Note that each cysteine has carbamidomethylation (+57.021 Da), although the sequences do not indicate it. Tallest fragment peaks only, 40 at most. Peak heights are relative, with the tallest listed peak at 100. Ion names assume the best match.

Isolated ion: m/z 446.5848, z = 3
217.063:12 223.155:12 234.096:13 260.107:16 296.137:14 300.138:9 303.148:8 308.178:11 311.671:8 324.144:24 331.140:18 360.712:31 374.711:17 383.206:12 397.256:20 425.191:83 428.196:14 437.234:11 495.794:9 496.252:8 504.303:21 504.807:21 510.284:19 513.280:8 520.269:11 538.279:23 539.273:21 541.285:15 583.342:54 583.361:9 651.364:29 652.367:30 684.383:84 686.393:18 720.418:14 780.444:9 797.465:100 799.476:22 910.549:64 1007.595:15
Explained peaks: y3 397.256, y4 583.342, y5 684.383, y6 797.465, y7 910.549, y8 1007.595, y8^2+ 504.303, b3 260.107, b4 331.140, b5 428.196, b6 541.285, y6-NH3 780.444, y8-NH3^2+ 495.794, a4 303.148, internal WH 324.144, internal TWH 425.191, internal ITWH 538.279, y8^2+ M+1 504.807
Peptide call: AMGAPLITWHIK (confidence 0.99)
Modified residues: none | Monoisotopic mass: 1336.7326 Da | Explained intensity: 64% | Bonds covered: 7 of 11 | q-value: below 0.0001 | Protein's organism: Caulobacter vibrioides | Measured neutral mass: 1336.733 Da | Residues the ladder does not order: A1-G3, H10-K12

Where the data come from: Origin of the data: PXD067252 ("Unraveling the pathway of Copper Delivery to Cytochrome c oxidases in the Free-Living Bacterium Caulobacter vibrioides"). Source organism: Caulobacter vibrioides NA1000. Experimental condition: strain: NA1000; material: whole cells. Enzyme: trypsin. MS used: timsTOF Pro.